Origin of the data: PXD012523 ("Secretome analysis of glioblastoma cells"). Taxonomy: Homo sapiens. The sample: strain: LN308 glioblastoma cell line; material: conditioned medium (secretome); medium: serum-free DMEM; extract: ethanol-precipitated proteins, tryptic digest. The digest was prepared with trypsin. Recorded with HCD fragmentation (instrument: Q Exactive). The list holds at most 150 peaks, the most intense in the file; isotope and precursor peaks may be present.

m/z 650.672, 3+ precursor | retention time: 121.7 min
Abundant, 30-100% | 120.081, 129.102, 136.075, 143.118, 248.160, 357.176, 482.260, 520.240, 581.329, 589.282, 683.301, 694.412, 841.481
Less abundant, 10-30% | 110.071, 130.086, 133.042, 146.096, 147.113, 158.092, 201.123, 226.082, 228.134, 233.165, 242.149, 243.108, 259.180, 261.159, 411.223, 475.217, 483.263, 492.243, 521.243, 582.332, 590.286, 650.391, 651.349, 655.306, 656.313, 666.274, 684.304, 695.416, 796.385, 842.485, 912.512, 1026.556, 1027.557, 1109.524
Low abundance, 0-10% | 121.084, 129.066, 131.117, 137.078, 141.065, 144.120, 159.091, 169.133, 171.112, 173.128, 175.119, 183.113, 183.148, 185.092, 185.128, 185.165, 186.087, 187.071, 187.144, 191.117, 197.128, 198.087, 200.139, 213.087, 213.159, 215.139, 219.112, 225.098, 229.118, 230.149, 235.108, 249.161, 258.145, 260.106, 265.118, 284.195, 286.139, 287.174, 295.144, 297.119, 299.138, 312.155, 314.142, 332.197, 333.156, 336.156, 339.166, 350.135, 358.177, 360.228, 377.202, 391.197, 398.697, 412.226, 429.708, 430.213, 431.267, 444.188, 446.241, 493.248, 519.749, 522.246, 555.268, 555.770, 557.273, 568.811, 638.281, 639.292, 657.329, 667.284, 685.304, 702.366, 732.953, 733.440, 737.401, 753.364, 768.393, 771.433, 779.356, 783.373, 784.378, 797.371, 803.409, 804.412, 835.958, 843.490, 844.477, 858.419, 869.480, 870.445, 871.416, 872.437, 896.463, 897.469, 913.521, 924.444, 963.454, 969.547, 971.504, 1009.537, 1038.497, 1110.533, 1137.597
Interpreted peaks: 147.113 (y1), 248.160 (y2), 411.223 (y3), 482.260 (y4), 581.329 (y5), 694.412 (y6), 841.481 (y7), 912.512 (y8), 1026.556 (y9), 171.112 (b1), 228.134 (b2), 357.176 (b3), 520.240 (b4), 683.301 (b5), 796.385 (b6), 924.444 (b7), 1038.497 (b8), 1109.524 (b9), 129.102 (y1-H2O), 130.086 (y1-NH3), 230.149 (y2-H2O), 1009.537 (y9-NH3), 1137.597 (y10-NH3), 568.811 (y10-H2O++), 339.166 (b3-H2O), 143.118 (a1), 200.139 (a2), 492.243 (a4), 655.306 (a5), 768.393 (a6), 158.092 (internal NA-CO), 185.165 (internal LV-CO), 186.087 (internal NA), 187.071 (internal GE), 191.117 (internal AF-CO), 213.159 (internal LV), 219.112 (internal AF), 233.165 (internal FL-CO), 235.108 (internal AY), 242.149 (internal LQ), 243.108 (internal QN), 261.159 (internal FL), 265.118 (internal YT), 284.195 (internal LVA), 332.197 (internal AFL), 333.156 (internal NAF), 336.156 (internal AYT), 350.135 (internal GEY), 360.228 (internal FLV), 431.267 (internal AFLV), 446.241 (internal NAFL), 120.081 (imm F), 136.075 (imm Y), 121.084 (imm F isotope), 137.078 (imm Y isotope), 144.120 (a1 isotope), 249.161 (y2 isotope), 358.177 (b3 isotope), 412.226 (y3 isotope), 483.263 (y4 isotope), 493.248 (a4 isotope), 521.243 (b4 isotope), 522.246 (b4 2nd isotope), 582.332 (y5 isotope), 656.313 (a5 isotope), 684.304 (b5 isotope), 685.304 (b5 2nd isotope), 695.416 (y6 isotope), 842.485 (y7 isotope), 843.490 (y7 2nd isotope), 913.521 (y8 isotope), 1027.557 (y9 isotope), 1110.533 (b9 isotope)
Proposed peptide: (cam)-LGEYYLQNAFLVAYTK (fairly confident)
PTMs: carbamidomethylation on the N-terminus
Calculated mass: 1948.9935 Da
Share of listed intensity explained: 70%
Bonds covered: 15 of 15
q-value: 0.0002
Protein match: Alpha-fetoprotein (AFP, P02771)
Residues: 422-437
Measured neutral mass: 1948.994 Da
Residues the ladder does not order: none